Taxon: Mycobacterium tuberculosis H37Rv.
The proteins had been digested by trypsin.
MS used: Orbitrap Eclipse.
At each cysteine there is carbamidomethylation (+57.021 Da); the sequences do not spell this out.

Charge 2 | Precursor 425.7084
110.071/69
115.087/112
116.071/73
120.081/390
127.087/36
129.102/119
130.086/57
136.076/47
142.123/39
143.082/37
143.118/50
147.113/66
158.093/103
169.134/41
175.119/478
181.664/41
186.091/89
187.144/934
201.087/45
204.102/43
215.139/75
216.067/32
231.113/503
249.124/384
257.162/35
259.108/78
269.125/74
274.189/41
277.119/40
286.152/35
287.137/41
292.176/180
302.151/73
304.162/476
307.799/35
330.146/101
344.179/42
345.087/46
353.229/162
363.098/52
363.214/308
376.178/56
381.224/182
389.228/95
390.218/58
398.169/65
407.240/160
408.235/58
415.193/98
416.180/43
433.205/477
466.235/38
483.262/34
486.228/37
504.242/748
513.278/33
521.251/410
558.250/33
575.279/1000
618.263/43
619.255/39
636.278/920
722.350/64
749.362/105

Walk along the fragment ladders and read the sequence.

The uncharged mass of the precursor at m/z 425.7084 (2+) is 849.402 Da.

The y-ion series, read from the C-terminus, with a start of 19.018 (water plus a proton):
y1 175.119: +156.101 = R
y2 274.189: +99.070 = V
y4 521.251: +247.062 = a gap that may be C(+57.02) + S (this step gives no order)
y5 636.278: +115.027 = D
y6 749.362: +113.084 = L/I
Interval from the last y ion to the full peptide (MH+): 101.05 = T

What the steps support is TLD<gap 247.062>VR; they leave the rest open. L stands for leucine or isoleucine, which have the same mass.

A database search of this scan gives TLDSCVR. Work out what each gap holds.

SC(+57.02) weighs 247.063, for the gap of 247.062.
Calculated mass 849.401 Da; observed 849.402 Da.

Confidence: strong, 95%
Assigned peaks: y1-NH3 = 158.093, y1 = 175.119, a2 = 187.144, b2 = 215.139, y2-NH3 = 257.162, y2 = 274.189, int. DSC-H2O = 345.087, int. DSC = 363.098, y4 = 521.251, y5-H2O = 618.263, y5-NH3 = 619.255, y5 = 636.278, y6 = 749.362
Likely co-fragmented peptide: EFAAEER [z=2] - b2 = 277.119, y2 = 304.162, y3 = 433.205, y4 = 504.242, y5 = 575.279, y6 = 722.350